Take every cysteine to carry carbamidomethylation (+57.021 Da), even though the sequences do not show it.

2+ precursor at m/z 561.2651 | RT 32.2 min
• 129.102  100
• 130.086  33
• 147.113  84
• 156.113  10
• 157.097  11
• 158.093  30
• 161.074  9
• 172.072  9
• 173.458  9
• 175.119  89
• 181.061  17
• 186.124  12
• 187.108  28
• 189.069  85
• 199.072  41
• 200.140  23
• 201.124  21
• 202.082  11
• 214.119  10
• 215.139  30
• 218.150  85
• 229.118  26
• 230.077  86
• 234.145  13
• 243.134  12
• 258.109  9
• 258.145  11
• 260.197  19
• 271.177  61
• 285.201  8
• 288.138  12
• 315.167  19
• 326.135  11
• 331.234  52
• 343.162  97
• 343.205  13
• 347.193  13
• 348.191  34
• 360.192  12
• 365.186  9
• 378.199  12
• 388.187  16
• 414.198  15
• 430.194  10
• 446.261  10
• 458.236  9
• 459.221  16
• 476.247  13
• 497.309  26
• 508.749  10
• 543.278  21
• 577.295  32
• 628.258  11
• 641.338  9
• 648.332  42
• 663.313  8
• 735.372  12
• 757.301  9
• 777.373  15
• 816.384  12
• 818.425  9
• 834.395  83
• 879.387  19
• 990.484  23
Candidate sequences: {"MGVGEATQNSK": 0.99}
Elemental formula: C44H76N14O18S | Error: -2.3 ppm | Share of listed intensity explained: 43% | Bonds covered: 10 of 10 | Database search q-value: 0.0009 | From protein: Large ribosomal subunit protein uL5 (rplE, Q8RIG8) | Protein positions: 42-52 | Species: Fusobacterium nucleatum
Peak annotations:
• 129.102  100 "y1-H2O"
• 130.086  33 "y1-NH3"
• 147.113  84 "y1"
• 156.113  10 "?"
• 157.097  11 "?"
• 158.093  30 "?"
• 161.074  9 "a2"
• 172.072  9 "?"
• 173.458  9 "?"
• 175.119  89 "?"
• 181.061  17 "?"
• 186.124  12 "?"
• 187.108  28 "?"
• 189.069  85 "b2"
• 199.072  41 "?"
• 200.140  23 "?"
• 201.124  21 "?"
• 202.082  11 "?"
• 214.119  10 "int. GVG"
• 215.139  30 "?"
• 218.150  85 "?"
• 229.118  26 "?"
• 230.077  86 "?"
• 234.145  13 "y2"
• 243.134  12 "?"
• 258.109  9 "int. GEA"
• 258.145  11 "?"
• 260.197  19 "?"
• 271.177  61 "?"
• 285.201  8 "?"
• 288.138  12 "b3"
• 315.167  19 "?"
• 326.135  11 "?"
• 331.234  52 "?"
• 343.162  97 "int. GVGE"
• 343.205  13 "?"
• 347.193  13 "?"
• 348.191  34 "y3"
• 360.192  12 "?"
• 365.186  9 "?"
• 378.199  12 "?"
• 388.187  16 "?"
• 414.198  15 "?"
• 430.194  10 "int. EATQ"
• 446.261  10 "?"
• 458.236  9 "y4-H2O"
• 459.221  16 "y4-NH3"
• 476.247  13 "y4"
• 497.309  26 "?"
• 508.749  10 "?"
• 543.278  21 "?"
• 577.295  32 "y5"
• 628.258  11 "?"
• 641.338  9 "?"
• 648.332  42 "y6"
• 663.313  8 "?"
• 735.372  12 "?"
• 757.301  9 "?"
• 777.373  15 "y7"
• 816.384  12 "y8-H2O"
• 818.425  9 "?"
• 834.395  83 "y8"
• 879.387  19 "?"
• 990.484  23 "y10"

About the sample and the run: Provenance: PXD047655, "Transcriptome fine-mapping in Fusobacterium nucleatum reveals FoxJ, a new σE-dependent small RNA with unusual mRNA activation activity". Derived from Fusobacterium nucleatum subsp. nucleatum ATCC 23726. Sample details: strain: ATCC 23726; material: cells; genome: NZ_CP028109.1. Proteins were subjected to digestion with trypsin. These are HCD spectra acquired on Orbitrap Fusion.